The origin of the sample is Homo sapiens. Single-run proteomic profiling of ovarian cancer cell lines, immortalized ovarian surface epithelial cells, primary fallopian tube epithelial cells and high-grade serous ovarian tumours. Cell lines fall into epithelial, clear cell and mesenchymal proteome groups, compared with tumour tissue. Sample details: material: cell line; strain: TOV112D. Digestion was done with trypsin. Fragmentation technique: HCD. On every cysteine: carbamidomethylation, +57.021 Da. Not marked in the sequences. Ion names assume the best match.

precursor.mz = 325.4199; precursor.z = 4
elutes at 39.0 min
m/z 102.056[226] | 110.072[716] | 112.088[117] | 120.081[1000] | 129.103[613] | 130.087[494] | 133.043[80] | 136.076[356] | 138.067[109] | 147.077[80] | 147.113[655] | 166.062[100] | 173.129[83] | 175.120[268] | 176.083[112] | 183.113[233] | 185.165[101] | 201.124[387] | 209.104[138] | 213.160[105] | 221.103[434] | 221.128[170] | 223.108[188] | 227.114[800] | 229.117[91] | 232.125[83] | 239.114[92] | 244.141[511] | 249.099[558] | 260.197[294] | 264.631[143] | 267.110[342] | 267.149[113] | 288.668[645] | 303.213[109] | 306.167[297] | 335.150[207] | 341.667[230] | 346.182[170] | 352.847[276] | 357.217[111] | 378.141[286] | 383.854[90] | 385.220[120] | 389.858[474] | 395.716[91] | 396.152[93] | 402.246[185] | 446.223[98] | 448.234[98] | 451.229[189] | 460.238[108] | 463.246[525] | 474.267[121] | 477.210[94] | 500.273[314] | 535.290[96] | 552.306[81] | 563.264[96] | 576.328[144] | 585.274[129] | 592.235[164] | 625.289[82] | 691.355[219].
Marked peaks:
102.056	imm. E
110.072	imm. H
112.088	imm. R-NH3
129.103	y1-H2O
130.087	y1-NH3
133.043	imm. C(cam)
147.113	y1
232.125	y3^2+
288.668	y4^2+
303.213	y2
346.182	y5^2+
352.847	y8^3+
378.141	int EHE-H2O
395.716	y6^2+
396.152	int EHE
446.223	y3-NH3
451.229	y7-H2O^2+
460.238	y7^2+
463.246	y3
576.328	y4
691.355	y5
Potential peptides:
* LEHEVDLCRK | confident, 99%
Elemental formula: C54H91N17O18S; Monoisotopic mass: 1297.6449 Da; Error: +4.3 ppm; Share of listed intensity explained: 38%; Bonds covered: 8 of 9; Protein: E3 ubiquitin-protein ligase HUWE1 (HUWE1, Q7Z6Z7); Species: Homo sapiens; Precursor neutral mass: 1297.650 Da; Residues the ladder does not order: L1-E2